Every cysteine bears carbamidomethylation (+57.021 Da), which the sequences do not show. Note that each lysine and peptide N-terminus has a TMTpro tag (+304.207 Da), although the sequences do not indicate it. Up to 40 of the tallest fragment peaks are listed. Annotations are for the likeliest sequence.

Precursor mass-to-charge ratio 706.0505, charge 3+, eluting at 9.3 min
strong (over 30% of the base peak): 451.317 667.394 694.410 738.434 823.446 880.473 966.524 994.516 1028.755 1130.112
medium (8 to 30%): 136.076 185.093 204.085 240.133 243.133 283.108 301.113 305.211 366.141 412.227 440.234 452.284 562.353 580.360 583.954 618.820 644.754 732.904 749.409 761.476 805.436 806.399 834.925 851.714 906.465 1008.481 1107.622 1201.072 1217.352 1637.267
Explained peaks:
243.133: internal LE
301.113: internal EGN
451.317: y1+
452.284: b1+
562.353: y2-H2O+
580.360: y2+
667.394: y3+
694.410: b3+
738.434: y4+
805.436: b4-H2O+
823.446: b4+
880.473: b5+
966.524: a6+
994.516: b6+
1107.622: b7+
Top hit: FLEEGNLEAAASEK
Confidence: 0.99
Other contenders: none in contention
Modifications: only the fixed ones
Elemental formula: C81[13C]14H152N18[15N]4O31
Bond coverage: 10 of 13
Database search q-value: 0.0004
Protein: Oxysterol-binding protein-related protein 6 (OSBPL6, Q9BZF3)
Taxon: Homo sapiens
Measured neutral mass: 2115.130 Da
Stretches of unproven order: L2-E3, E8-A10

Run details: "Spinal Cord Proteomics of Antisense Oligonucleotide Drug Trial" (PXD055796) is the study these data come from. Species sampled: Homo sapiens. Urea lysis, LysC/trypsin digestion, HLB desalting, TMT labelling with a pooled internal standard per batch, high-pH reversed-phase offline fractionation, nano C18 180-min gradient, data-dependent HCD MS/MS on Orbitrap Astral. Sample conditions: run type: fraction series; material: spinal cord tissue; extract: high-pH reversed-phase peptide fraction; fraction: 62. Protease: trypsin. Spectra were recorded on Orbitrap Astral using HCD fragmentation.